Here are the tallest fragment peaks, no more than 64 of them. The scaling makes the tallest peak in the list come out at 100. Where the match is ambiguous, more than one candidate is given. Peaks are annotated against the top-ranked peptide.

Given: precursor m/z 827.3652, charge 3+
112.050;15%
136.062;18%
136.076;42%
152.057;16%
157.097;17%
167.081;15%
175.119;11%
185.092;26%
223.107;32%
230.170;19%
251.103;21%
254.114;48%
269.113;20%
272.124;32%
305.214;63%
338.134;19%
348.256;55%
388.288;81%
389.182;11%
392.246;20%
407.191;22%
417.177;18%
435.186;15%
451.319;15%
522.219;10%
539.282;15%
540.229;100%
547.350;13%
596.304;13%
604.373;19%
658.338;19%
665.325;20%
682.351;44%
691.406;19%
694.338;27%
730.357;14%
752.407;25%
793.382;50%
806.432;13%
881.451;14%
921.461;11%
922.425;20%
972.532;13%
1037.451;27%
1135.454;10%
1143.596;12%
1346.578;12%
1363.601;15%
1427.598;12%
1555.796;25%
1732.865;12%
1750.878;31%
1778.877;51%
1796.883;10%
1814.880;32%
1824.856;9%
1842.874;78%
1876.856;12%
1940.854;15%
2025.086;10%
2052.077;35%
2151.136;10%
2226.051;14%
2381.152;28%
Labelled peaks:
  269.113 y2 +YS
  540.229 y5 +PSS
  972.532 y6 +K(+304.21)
  1143.596 y8 +GN
  392.246 b1 +(+304.21)-S
  539.282 b2 +M(+15.99)
  596.304 b3 +G
  1940.854 b12
  251.103 y2-H2O
  338.134 y3-H2O
  522.219 y5-H2O
  665.325 b4-H3PO4
  793.382 b5-H3PO4
  922.425 b6-H3PO4
  1037.451 b7-H3PO4
  1842.874 b12-H3PO4
  1876.856 b12-CH4SO
  254.114 int PSS-H2O
  272.124 int PSS
  435.186 int PSSY
  604.373 int GNK(+304.21)
  691.406 int SGNK(+304.21)
  136.076 immonium Y
  305.214 whole tag
Call: (+304.21)-SM(+15.99)GS(+79.97)QEDDSGNK(+304.21)PSSYS [secure, 99%]
PTMs: a TMTpro tag on the N-terminus, oxidation on M2, phosphorylation on S4 and a TMTpro tag on K12; Formula: C85[13C]14H157N22[15N]4O43PS; Calculated monoisotopic mass: 2479.0707 Da; Matched intensity: 45%; Species: Rattus norvegicus; Order taken from the database: S4-S9, G10-N11, P13-S15, Y16-S17

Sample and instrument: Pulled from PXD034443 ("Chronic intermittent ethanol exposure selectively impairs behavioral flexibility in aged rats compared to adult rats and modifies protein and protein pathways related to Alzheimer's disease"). The sample is from Rattus norvegicus. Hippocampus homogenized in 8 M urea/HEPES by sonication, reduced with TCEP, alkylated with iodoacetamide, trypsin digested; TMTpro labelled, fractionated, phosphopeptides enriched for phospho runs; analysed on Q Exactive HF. Experimental condition: material: hippocampus; time: aged (70 weeks old at start); extract: phosphopeptide enrichment; tmt mix: ethanol gavage and water gavage rats; fraction: 11. Proteolysis was carried out with trypsin. Mass spectrometer used: Q Exactive HF.